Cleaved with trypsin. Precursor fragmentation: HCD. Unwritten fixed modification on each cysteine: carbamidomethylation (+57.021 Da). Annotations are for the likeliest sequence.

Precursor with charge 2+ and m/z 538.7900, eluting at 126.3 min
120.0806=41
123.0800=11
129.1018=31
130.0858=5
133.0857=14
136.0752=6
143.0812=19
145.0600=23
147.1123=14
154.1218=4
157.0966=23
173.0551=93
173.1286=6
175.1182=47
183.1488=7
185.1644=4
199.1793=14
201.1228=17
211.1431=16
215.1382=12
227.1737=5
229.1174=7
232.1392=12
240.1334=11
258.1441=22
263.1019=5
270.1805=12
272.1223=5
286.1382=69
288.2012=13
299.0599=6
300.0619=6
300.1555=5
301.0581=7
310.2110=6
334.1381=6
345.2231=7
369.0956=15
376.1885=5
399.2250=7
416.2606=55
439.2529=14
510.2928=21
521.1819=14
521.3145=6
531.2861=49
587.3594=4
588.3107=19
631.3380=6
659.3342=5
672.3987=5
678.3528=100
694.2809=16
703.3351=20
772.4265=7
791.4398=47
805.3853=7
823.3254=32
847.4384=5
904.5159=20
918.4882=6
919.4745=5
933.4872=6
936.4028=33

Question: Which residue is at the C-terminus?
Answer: Arginine (R).

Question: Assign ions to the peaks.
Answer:
ion	m/z
y(1) +R	175.12
y(2) +G	232.14
y(3) +I	345.22
y(4) +A	416.26
y(5) +D	531.29
y(6) +F	678.35
y(7) +L	791.44
y(8) +L	904.52
b(1) +[Carbamyl]-E	173.06
b(2) +L	286.14
b(3) +L	399.23
a(1)	145.06
a(2)	258.14
int. LL-CO	199.18
int. LL	227.17
int. FD	263.10
int. DAI	300.16
int. FDA	334.14
imm F	120.08

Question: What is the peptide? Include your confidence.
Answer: [Carbamyl]-ELLFDAIGR
Match confidence: firm

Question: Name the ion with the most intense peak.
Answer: m/z 678.3528 represents y(6), namely the last 6 residues (FDAIGR), charge 1+.

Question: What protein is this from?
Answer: DEP domain-containing protein 7 (DEPDC7, Q96QD5), residues 300 to 308.